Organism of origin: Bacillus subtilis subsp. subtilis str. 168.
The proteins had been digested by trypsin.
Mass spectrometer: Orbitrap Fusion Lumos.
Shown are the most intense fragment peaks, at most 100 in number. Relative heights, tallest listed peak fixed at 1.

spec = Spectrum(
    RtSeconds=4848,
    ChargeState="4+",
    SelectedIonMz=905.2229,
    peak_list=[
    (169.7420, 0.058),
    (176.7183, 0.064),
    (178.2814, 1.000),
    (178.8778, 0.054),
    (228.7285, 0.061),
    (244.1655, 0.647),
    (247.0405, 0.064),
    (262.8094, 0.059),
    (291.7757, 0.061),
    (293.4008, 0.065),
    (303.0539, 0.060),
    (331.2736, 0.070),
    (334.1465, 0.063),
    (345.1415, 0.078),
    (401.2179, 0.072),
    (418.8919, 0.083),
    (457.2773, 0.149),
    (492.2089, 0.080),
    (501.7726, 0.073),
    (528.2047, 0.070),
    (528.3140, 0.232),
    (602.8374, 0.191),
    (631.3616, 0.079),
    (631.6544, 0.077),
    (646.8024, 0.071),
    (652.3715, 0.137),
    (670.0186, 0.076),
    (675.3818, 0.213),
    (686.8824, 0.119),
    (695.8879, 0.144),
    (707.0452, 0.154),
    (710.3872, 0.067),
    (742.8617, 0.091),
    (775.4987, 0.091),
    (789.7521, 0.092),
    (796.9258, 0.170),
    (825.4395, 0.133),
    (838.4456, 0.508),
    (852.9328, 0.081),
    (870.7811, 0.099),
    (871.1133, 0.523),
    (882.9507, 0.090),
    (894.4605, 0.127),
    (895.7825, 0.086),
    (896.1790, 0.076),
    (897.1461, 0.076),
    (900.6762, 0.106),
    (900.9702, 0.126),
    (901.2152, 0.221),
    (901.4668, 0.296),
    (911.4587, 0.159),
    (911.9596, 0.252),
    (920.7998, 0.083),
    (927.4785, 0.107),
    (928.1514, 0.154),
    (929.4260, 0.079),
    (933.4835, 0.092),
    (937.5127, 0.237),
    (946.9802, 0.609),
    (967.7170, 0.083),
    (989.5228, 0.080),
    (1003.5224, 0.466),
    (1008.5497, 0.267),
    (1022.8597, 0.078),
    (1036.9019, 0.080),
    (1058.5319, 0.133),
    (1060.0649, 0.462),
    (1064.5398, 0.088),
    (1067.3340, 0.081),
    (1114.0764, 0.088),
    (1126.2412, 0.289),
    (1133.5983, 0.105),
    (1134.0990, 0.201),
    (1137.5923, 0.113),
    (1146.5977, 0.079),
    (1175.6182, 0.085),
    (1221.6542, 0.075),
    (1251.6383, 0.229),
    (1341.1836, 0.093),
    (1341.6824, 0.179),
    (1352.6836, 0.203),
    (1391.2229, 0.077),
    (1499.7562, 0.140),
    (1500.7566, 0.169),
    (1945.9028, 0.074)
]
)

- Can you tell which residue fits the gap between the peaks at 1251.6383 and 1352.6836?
  A gap of 101.0453 fits threonine (T), residue mass 101.0477.

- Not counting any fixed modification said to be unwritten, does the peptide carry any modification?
  No, none to report.

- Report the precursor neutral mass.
  Multiplying (m/z − 1.00728) by 4 gives a neutral mass of 3616.862 Da.

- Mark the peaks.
  y2 +PK 244.1655
y4 +NV 457.2773
y5 +A 528.3140
y6 +F 675.3818
y7 +Y 838.4456
y8 +V 937.5127
y9 +A 1008.5497
y10 +E 1137.5923
y11 +N 1251.6383
y12 +T 1352.6836
y13 +F 1499.7562
y32^3 1126.2412
b11^2 602.8374
b12^2 +V 652.3715
b13^2 +S 695.8879
b15^2 +MA 796.9258
b16^2 +G 825.4395
b17^2 +D 882.9507
b18^2 +G 911.4587
b19^2 +A 946.9802
b19^3 631.6544
b20^2 +L 1003.5224
b21^2 +L 1060.0649
b21^3 707.0452
b22^2 +F 1133.5983
b23^3 +T 789.7521
b25^3 +NE 870.7811
b26^2 +A 1341.1836
b26^3 894.4605
b13-18^2 686.8824
b23-17^2 1175.6182
precursor-17^4 900.9702
int TNE 345.1415
int FTNE 492.2089
precursor-17^4 M+1 901.2152
precursor-17^4 M+2 901.4668
b18^2 M+1 911.9596
b22^2 M+1 1134.0990
b26^2 M+1 1341.6824
y13 M+1 1500.7566

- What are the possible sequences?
  KLVEQGAEHVIVSMAGDGALLFTNEAVYFANVPK
Confidence: 99%
Lower-ranked matches: none in contention